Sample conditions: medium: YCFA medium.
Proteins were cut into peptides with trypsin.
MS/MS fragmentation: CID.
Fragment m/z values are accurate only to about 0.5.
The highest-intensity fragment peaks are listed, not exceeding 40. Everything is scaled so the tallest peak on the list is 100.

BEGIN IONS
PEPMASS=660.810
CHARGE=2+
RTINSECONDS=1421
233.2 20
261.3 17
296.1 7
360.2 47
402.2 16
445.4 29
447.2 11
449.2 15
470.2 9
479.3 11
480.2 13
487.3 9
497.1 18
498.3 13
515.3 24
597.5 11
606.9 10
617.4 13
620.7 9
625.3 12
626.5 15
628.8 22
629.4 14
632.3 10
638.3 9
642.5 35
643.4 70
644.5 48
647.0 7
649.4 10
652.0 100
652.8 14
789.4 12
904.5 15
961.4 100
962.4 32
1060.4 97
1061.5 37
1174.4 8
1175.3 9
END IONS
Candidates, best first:
* M[+15.9949]IVGDENGNVEK (confidence 0.90)
Formula: C53H89N15O22S
Calculated mass: 1319.6027 Da
Share of listed intensity explained: 57%
Backbone bonds with an ion: 5 of 11
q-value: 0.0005
Protein match: inorganic diphosphatase (SAMN02745229_00375, A0A1M5SRM7)
Protein's organism: Butyrivibrio fibrisolvens
Measured neutral mass: 1319.605 Da
Fragment annotation: a2 (233.2), b2 (261.3), b3 (360.2), b6-H2O or y6-NH3 (643.4), prec-H2O++ (652.0), y7 (789.4), y8 (904.5), y9 (961.4), y9 iso1 (962.4), y10 (1060.4), y10 iso1 (1061.5), b11 (1174.4)